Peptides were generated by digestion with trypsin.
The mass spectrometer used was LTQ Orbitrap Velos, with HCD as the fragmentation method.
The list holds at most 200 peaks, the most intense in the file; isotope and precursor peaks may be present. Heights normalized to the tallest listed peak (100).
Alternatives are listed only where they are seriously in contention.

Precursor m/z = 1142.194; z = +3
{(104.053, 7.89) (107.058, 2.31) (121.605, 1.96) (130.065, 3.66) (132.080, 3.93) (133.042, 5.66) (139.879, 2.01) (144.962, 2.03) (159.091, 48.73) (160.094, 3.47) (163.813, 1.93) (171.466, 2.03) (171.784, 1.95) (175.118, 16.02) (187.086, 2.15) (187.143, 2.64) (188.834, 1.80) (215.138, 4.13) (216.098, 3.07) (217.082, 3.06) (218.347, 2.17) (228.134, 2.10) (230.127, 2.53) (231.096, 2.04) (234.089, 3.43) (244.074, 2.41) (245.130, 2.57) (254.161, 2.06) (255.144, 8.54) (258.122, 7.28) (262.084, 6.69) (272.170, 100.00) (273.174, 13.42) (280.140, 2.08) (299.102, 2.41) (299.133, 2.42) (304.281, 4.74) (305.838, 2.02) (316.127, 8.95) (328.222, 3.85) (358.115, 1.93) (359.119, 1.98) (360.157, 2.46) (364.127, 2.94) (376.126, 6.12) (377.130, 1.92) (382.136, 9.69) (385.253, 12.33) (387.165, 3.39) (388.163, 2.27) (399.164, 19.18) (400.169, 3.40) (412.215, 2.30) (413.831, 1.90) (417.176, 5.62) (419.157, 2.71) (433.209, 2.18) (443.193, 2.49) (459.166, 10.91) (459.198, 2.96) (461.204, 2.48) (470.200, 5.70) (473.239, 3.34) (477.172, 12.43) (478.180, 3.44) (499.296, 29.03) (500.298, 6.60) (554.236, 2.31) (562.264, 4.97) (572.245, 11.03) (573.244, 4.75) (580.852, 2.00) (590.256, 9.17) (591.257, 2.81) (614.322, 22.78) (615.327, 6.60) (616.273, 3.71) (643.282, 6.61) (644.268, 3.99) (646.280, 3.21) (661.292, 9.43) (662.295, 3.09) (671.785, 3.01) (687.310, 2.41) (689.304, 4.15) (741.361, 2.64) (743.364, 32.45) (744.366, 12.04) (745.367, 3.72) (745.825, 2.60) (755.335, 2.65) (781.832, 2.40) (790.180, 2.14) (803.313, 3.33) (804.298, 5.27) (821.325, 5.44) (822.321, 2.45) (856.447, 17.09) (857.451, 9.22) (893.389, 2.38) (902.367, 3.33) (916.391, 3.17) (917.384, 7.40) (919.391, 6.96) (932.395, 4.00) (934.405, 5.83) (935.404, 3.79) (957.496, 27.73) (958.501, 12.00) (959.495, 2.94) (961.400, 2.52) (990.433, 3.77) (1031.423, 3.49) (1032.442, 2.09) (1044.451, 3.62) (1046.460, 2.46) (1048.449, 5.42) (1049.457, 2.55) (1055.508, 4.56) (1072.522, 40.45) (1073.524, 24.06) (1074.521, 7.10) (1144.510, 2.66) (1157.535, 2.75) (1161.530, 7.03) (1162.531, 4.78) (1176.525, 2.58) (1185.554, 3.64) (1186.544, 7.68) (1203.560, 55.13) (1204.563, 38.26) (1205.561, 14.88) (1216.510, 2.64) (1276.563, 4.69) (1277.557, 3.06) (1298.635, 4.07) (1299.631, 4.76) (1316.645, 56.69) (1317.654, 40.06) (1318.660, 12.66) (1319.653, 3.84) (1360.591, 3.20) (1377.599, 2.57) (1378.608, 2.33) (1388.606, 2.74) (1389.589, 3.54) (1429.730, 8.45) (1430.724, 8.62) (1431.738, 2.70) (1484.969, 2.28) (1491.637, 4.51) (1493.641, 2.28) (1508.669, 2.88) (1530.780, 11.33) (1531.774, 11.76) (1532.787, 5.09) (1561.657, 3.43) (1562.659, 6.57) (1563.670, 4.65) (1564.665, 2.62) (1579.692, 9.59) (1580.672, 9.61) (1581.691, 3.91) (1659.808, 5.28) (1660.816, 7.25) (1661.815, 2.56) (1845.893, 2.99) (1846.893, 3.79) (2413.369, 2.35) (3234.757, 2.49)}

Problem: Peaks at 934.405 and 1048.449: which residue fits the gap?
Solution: That is a gap of 114.044, so it matches asparagine (N) (residue mass 114.043).

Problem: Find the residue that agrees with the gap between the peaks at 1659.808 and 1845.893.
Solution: Observed 186.085, residue mass 186.079, matched to tryptophan (W).

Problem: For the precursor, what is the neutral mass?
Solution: Neutral mass = 3 × (m/z − 1.00728) = 3423.560 Da.

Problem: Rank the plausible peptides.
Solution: C[+57.0215]TNTLAC[+57.0215]LNLDTMAWETILMDTLEDNIPR (99%)

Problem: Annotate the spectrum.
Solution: {"175.118": "y1", "272.170": "y2", "385.253": "y3", "499.296": "y4", "614.322": "y5", "743.364": "y6", "856.447": "y7", "957.496": "y8", "1072.522": "y9", "1203.560": "y10", "1316.645": "y11", "1429.730": "y12", "1530.780": "y13", "1659.808": "y14", "1845.893": "y15", "262.084": "b2", "376.126": "b3", "477.172": "b4", "590.256": "b5", "661.292": "b6", "821.325": "b7", "934.405": "b8", "1048.449": "b9", "1161.530": "b10", "1276.563": "b11", "1377.599": "b12", "1579.692": "b14", "254.161": "y2-18", "255.144": "y2-17", "1185.554": "y10-18", "1186.544": "y10-17", "1298.635": "y11-18", "244.074": "b2-18", "358.115": "b3-18", "459.166": "b4-18", "572.245": "b5-18", "643.282": "b6-18", "644.268": "b6-17", "803.313": "b7-18", "804.298": "b7-17", "916.391": "b8-18", "917.384": "b8-17", "1031.423": "b9-17", "1144.510": "b10-17", "1360.591": "b12-17", "1562.659": "b14-17", "133.042": "a1", "234.089": "a2", "562.264": "a5", "187.143": "internal TL-28", "215.138": "internal TL", "216.098": "internal TN", "217.082": "internal DT", "228.134": "internal LN", "230.127": "internal AW-28", "231.096": "internal ET", "245.130": "internal LM", "258.122": "internal AW", "316.127": "internal WE", "328.222": "internal TIL", "359.119": "internal EDN", "360.157": "internal LMD", "387.165": "internal AWE", "388.163": "internal C[+57.0215]LN", "399.164": "internal WET-18", "417.176": "internal WET", "419.157": "internal DTMA", "459.198": "internal AC[+57.0215]LN", "461.204": "internal LDTM", "473.239": "internal ILMD", "104.053": "immonium M", "159.091": "immonium W", "160.094": "immonium W 13C", "273.174": "y2 13C", "377.130": "b3 13C", "400.169": "internal WET-18 13C", "500.298": "y4 13C", "573.244": "b5-18 13C", "591.257": "b5 13C", "615.327": "y5 13C", "662.295": "b6 13C", "744.366": "y6 13C", "745.367": "y6 13C2", "822.321": "b7 13C", "857.451": "y7 13C", "935.404": "b8 13C", "958.501": "y8 13C", "1049.457": "b9 13C", "1073.524": "y9 13C", "1074.521": "y9 13C2", "1162.531": "b10 13C", "1204.563": "y10 13C", "1205.561": "y10 13C2", "1277.557": "b11 13C", "1299.631": "y11-18 13C", "1317.654": "y11 13C", "1318.660": "y11 13C2", "1319.653": "y11 13C3", "1378.608": "b12 13C", "1430.724": "y12 13C", "1431.738": "y12 13C2", "1531.774": "y13 13C", "1532.787": "y13 13C2", "1563.670": "b14-17 13C", "1564.665": "b14-17 13C2", "1660.816": "y14 13C", "1661.815": "y14 13C2", "1846.893": "y15 13C"}

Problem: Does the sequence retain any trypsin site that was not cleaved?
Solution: None were missed.

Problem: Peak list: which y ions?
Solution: y1, y2, y3, y4, y5, y6, y7, y8, y9, y10, y11, y12, y13, y14 and y15.

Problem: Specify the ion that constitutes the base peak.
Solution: m/z 272.170, ion y2, the last 2 residues (PR), charge 1+.

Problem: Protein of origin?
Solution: Host cell factor 1 (HCFC1, P51610), residues 292 to 320.